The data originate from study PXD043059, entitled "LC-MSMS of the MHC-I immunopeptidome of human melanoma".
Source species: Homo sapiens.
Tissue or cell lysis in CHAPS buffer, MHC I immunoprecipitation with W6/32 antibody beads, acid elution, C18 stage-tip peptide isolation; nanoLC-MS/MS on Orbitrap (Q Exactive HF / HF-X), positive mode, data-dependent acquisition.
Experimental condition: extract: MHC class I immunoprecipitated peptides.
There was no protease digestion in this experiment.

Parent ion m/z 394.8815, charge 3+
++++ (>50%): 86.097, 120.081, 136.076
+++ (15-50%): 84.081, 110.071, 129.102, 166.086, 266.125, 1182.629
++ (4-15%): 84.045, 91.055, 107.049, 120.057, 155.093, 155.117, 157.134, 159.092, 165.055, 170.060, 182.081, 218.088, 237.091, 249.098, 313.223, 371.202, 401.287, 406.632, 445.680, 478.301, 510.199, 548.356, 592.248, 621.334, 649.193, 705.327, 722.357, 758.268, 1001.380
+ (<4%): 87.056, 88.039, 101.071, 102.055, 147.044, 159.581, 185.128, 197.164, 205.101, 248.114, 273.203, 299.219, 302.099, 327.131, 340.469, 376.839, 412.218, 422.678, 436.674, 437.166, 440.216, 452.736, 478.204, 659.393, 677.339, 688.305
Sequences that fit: {"HQPDNIKALF": 0.99}
Modifications: none; Formula: C54H83N15O15; Calculated monoisotopic mass: 1181.6193 Da; Cleavages seen: 6 of 9; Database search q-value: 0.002; Protein match: Peptidyl-prolyl cis-trans isomerase FKBP8 (FKBP8, Q14318); Location: 301-310; Observed mass: 1181.623 Da
Fragment matches:
m/z 120.081: immonium F
m/z 86.097: immonium L/I
m/z 266.125: b2
m/z 166.086: y1
m/z 84.081: immonium K-NH3
m/z 110.071: immonium H
m/z 1182.629: parent
m/z 249.098: b2-NH3
m/z 592.248: b5
m/z 705.327: b6
m/z 478.301: y4
m/z 84.045: immonium Q-NH3
m/z 157.134: internal AL-CO
m/z 313.223: internal IKA
m/z 440.216: internal PDNI
m/z 327.131: internal PDN
m/z 452.736: b8++
m/z 185.128: internal AL
m/z 101.071: immonium Q
m/z 87.056: immonium N
m/z 248.114: b2-H2O
m/z 688.305: b6-NH3
m/z 478.204: b4
m/z 677.339: a6
m/z 88.039: immonium D